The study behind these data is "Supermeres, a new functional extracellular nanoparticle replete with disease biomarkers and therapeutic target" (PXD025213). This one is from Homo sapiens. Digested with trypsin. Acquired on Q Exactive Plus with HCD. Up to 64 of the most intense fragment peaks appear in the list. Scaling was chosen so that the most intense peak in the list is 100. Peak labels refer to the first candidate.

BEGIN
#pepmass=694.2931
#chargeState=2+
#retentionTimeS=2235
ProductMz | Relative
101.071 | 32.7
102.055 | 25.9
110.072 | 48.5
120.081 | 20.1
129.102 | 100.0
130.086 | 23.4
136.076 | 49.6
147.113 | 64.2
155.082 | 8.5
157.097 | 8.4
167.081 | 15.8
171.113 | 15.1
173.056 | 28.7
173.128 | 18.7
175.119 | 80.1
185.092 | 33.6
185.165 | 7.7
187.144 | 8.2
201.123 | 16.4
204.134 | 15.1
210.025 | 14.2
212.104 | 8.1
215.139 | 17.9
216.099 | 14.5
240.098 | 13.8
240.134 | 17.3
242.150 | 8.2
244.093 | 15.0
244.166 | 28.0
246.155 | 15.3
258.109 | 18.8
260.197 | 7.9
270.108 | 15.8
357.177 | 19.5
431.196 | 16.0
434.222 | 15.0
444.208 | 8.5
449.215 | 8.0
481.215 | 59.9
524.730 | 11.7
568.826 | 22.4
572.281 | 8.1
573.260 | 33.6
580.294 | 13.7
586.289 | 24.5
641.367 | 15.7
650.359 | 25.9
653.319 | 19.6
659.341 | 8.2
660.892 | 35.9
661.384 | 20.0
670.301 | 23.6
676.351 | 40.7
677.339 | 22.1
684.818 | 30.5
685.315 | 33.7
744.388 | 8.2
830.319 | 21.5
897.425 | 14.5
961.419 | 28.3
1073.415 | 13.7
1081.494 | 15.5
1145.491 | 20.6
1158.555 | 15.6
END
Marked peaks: y1 (175.119), y5 (670.301), y8 (1073.415), b2 (201.123), a2 (173.128), E immonium (102.055), F immonium (120.081)
Leading candidate: LSNNEC[+57.0215]SC[+57.0215]TFR
Estimated confidence: 90%
Runners-up: none close
Elemental formula: C54H86N18O21S2
Share of listed intensity explained: 13%
Bond coverage: 4 of 10
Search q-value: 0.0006
Organism: Homo sapiens
Measured neutral mass: 1386.572 Da